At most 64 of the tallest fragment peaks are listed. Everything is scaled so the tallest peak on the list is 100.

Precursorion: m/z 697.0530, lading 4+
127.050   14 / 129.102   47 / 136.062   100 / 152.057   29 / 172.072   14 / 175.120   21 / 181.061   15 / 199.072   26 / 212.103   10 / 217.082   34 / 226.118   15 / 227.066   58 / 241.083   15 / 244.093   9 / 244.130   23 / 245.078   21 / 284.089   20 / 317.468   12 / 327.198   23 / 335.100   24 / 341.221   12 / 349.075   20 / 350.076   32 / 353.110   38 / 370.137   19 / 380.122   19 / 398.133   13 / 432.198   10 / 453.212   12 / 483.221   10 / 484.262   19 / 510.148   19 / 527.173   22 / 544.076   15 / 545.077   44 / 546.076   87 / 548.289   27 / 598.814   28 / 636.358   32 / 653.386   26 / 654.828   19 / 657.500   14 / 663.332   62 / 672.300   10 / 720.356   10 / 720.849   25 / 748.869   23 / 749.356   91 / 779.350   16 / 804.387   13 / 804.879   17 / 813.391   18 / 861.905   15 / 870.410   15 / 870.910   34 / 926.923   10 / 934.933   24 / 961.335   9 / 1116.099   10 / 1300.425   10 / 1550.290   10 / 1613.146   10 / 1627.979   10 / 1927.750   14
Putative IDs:
- EDGNEEDKENQGDETQGQQ[Deamidated]PPQRR (0.50)
- EDGNEEDKENQGDETQGQ[Deamidated]QPPQRR (0.45)
The peaks do not settle the modification site.
Neutral mass: 2784.183 Da
Peaks accounted for for the leading candidate:
ion	m/z
y13^2+	749.356
y11^2+	663.332
b2-H2O	227.066
a2	217.082
y5-NH3	636.358
y10^2+	598.814
y9^2+	548.289
y5	653.386
y12^2+	720.849
y16^2+	934.933
y5^2+	327.198
internal-DK	244.130
b5-H2O	527.173
y1	175.120
b2	245.078
b3-H2O	284.089
y8^2+	484.262
y11-NH3^2+	654.828
y14^2+	813.391
y14-NH3^2+	804.879
y15-NH3^2+	861.905
y15^2+	870.410
internal-PQ	226.118
internal-GN	172.072
b4-H2O	398.133
y14-H2O^2+	804.387
internal-NE	244.093

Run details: The sample analysed here came from Homo sapiens. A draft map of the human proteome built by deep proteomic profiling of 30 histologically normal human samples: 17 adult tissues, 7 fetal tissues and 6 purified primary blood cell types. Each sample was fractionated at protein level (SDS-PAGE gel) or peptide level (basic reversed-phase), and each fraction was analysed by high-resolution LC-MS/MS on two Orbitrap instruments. Sample conditions: clinical group: histologically normal; time: fetal; material: liver; extract: basic reversed-phase peptide fractionation; method: basic reversed-phase fractionation, LTQ Orbitrap Elite; fraction: 16. The peptides result from digestion with trypsin. Acquired with HCD fragmentation.